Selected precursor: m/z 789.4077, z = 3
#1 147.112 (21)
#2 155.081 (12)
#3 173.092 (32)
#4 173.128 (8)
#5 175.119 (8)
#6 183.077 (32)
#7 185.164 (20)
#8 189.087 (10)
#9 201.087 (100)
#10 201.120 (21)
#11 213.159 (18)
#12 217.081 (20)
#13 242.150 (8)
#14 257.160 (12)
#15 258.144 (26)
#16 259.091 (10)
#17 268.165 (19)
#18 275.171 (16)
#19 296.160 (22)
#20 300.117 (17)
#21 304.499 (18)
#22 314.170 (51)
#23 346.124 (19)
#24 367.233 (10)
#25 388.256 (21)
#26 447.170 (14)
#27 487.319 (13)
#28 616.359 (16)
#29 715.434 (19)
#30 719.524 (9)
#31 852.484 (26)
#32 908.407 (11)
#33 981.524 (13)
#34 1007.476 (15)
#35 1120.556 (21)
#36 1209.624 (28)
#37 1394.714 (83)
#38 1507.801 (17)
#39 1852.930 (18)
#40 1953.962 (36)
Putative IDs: {"EAIVTSEELGQDLEHVEVLQK": "almost certain, 99%"}
Elemental formula: C102H168N26O38 | Monoisotopic mass: 2365.2013 Da | Precursor mass error: -0.0 ppm | Explained intensity: 84% | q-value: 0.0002 | Residues whose order the peaks leave open: E1-A2, S6-E8, G10-Q11, D12-L13
Identified fragments: 147.112 [y(1)], 275.171 [y(2)], 388.256 [y(3)], 487.319 [y(4)], 616.359 [y(5)], 715.434 [y(6)], 852.484 [y(7)], 981.524 [y(8)], 1209.624 [y(10)], 1394.714 [y(12)], 1507.801 [y(13)], 1852.930 [y(16)], 1953.962 [y(17)], 201.087 [b(2)], 314.170 [b(3)], 257.160 [y(2)-H2O], 258.144 [y(2)-NH3], 183.077 [b(2)-H2O], 296.160 [b(3)-H2O], 173.092 [a(2)], 173.128 [internal VT-CO], 185.164 [internal IV-CO], 189.087 [internal TS], 201.120 [internal VT], 213.159 [internal IV], 217.081 [internal SE], 242.150 [internal LQ], 259.091 [internal EE], 346.124 [internal SEE], 447.170 [internal TSEE]

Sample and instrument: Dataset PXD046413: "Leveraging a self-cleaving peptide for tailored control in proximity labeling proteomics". Sample: Homo sapiens. Recorded for this sample: material: cells; extract: streptavidin pull-down of biotinylated proteins. Peptides were generated by digestion with trypsin. Note that the instrument was Q Exactive HF. Peaks come from MaxQuant's processed lists, in which most multiply charged fragments are given as 1+.